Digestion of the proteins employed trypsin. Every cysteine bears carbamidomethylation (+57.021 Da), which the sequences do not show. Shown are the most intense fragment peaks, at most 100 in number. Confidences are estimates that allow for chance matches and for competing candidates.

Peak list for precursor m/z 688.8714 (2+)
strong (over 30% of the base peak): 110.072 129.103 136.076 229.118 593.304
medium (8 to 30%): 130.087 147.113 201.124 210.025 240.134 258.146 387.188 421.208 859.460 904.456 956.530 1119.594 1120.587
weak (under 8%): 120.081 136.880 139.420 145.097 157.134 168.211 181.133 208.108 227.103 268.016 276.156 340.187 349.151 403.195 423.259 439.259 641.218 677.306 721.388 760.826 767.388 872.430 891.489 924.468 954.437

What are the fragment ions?
y1: 147.113
y2: 276.156
y8: 956.530
y9: 1119.594
b2: 258.146
b3: 421.208
b7: 859.460
y1-H2O: 129.103
y1-NH3: 130.087
y3-H2O: 387.188
b2-H2O: 240.134
b3-H2O: 403.195
internal-PEI: 340.187
internal-PEIV: 439.259
Imm-Y: 136.076

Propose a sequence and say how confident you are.
KEYPEIVLEEK
Confidence: 99%

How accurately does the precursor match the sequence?
m/z calculated: 688.8690. Resulting error: +3.4 ppm.